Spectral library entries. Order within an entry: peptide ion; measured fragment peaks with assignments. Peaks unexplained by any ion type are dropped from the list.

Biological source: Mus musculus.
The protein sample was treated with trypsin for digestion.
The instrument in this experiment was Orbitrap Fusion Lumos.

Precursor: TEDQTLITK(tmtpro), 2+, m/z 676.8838
187.144 <124> internal TL-CO
197.128 <63> internal TL-H2O
203.102 <297> a2
212.102 <113> internal QT-H2O
213.087 <148> b2-H2O
215.139 <93> internal TL
227.066 <117> internal ED-H2O
230.113 <72> internal QT
231.097 <373> b2
244.092 <254> internal DQ
245.076 <64> internal ED
305.214 <370> intact tag
327.129 <363> internal DQT-H2O
328.113 <139> b3-H2O
345.140 <173> internal DQT
346.124 <209> b3
451.319 <632> y1
456.172 <121> b4-H2O
474.183 <63> b4
534.356 <61> y2-H2O
552.367 <999> y2
557.219 <99> b5-H2O
575.229 <60> b5
665.450 <577> y3
778.534 <236> y4
879.582 <64> y5
ID confidence: 99%

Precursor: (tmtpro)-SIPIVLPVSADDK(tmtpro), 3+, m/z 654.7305
159.076 <19> internal SA
169.133 <249> internal PV-CO
183.149 <44> internal IP-CO
187.107 <18> internal VS
197.128 <108> internal PV
211.144 <61> internal IP
266.150 <74> internal PVS-H2O
284.160 <85> internal PVS
305.214 <111> intact tag
310.212 <32> internal PIV
392.246 <251> b1
451.319 <364> y1
470.224 <30> internal PVSAD
477.335 <95> a2
487.320 <102> b2-H2O
505.330 <849> b2
566.346 <212> y2
585.251 <14> internal PVSADD
602.382 <273> b3
681.372 <240> y3
687.471 <163> a4
715.466 <999> b4
752.409 <159> y4
786.539 <81> a5
814.534 <714> b5
821.430 <37> y5-H2O
839.441 <428> y5
899.622 <16> a6
927.617 <234> b6
938.508 <92> y6
1017.550 <43> y7-H2O
1035.561 <350> y7
1148.646 <22> y8
ID confidence: 99%

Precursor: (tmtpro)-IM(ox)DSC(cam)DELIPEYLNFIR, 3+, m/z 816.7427
120.080 <235> immonium F
136.075 <190> immonium Y
175.118 <139> y1
183.148 <80> internal IP-CO
199.107 <64> internal PE-CO
211.143 <55> internal IP
227.102 <134> internal PE
243.133 <43> internal EL
245.076 <69> internal DE
305.214 <169> intact tag
390.165 <87> internal PEY
390.303 <71> a1
418.298 <249> b1
532.287 <41> y4-NH3
565.333 <104> b2
616.361 <43> b3-CH4SO
652.362 <88> a3
662.397 <54> y5
680.359 <193> b3
749.386 <45> b4-H2O
767.392 <214> b4
825.460 <205> y6
927.421 <68> b5
954.503 <88> y7
978.449 <81> b6-CH4SO
1034.533 <57> y8-NH3
1042.448 <102> b6
1051.555 <999> y8
1107.493 <121> b7-CH4SO
1164.640 <77> y9
1171.490 <233> b7
1284.576 <77> b8
ID confidence: 99%